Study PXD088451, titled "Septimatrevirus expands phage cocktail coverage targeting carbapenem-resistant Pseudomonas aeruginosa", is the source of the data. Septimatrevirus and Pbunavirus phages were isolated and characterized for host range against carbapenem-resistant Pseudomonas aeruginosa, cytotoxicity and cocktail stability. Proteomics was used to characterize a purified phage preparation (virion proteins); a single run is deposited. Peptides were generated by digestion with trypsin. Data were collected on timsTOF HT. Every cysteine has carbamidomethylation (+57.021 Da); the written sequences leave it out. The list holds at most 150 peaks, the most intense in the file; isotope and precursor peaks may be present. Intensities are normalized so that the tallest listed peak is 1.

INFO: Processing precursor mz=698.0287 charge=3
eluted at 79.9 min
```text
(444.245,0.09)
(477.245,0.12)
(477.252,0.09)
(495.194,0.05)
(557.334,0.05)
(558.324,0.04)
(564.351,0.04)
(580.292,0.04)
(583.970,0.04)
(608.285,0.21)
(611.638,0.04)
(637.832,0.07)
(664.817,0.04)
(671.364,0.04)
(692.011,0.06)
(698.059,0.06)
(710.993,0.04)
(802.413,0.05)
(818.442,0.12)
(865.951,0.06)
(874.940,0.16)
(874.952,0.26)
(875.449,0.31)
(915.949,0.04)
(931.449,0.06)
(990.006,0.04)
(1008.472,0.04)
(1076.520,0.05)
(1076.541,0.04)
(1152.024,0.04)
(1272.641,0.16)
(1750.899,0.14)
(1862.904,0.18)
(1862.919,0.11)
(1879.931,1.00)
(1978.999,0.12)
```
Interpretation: LVMPEHLPVEEFNLPEAK
Posterior probability: 0.99
Alternative assignments: none
Molecular formula: C96H150N22O28S
Precursor error: -3.2 ppm
Intensity explained: 68%
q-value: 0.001
Measured neutral mass: 2091.064 Da
Peak annotations:
444.245  y4
477.245  internal PEHL
557.334  y5
637.832  b11++
671.364  y6
802.413  b7-H2O
818.442  y7
865.951  y15-H2O++
874.952  y15++
875.449  y15++ M+1
931.449  y16-H2O++
990.006  y17++
1076.520  y9
1272.641  y11
1862.904  y16-NH3
1879.931  y16
1978.999  y17